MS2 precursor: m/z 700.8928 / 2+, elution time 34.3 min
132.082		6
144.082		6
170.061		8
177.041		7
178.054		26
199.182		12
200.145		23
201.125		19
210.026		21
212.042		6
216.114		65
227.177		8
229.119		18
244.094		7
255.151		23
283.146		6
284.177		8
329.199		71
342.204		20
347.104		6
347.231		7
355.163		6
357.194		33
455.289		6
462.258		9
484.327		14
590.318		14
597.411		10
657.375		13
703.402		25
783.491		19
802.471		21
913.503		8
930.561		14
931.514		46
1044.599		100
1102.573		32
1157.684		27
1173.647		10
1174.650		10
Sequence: (cam)-WLIEVIQDTVK, 90%
Mass error: -0.0 ppm
Cleavages seen: 8 of 10
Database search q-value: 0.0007
Stretches of unproven order: T9-K11
Fragment annotation:
132.082		6 ?
144.082		6 ?
170.061		8 ?
177.041		7 ?
178.054		26 ?
199.182		12 internal-LI-CO
200.145		23 ?
201.125		19 internal-TV
210.026		21 ?
212.042		6 ?
216.114		65 a1
227.177		8 internal-LI
229.119		18 internal-EV
244.094		7 internal-QD
255.151		23 ?
283.146		6 ?
284.177		8 ?
329.199		71 a2
342.204		20 internal-IEV
347.104		6 ?
347.231		7 y3
355.163		6 ?
357.194		33 b2
455.289		6 internal-LIEV
462.258		9 y4
484.327		14 ?
590.318		14 y5
597.411		10 ?
657.375		13 ?
703.402		25 y6
783.491		19 ?
802.471		21 y7
913.503		8 y8-H2O
930.561		14 ?
931.514		46 y8
1044.599		100 y9
1102.573		32 ?
1157.684		27 y10
1173.647		10 ?
1174.650		10 ?

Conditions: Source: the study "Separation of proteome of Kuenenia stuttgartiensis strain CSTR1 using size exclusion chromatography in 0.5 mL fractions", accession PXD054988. The sample was obtained from Candidatus Kuenenia stuttgartensis. Sample details: run type: fraction series; strain: CSTR1; material: cell extract; extract: size exclusion fraction F18 (0.5 mL); fraction: F18. Cleaved with trypsin. Instrument and fragmentation method: Orbitrap Fusion, HCD.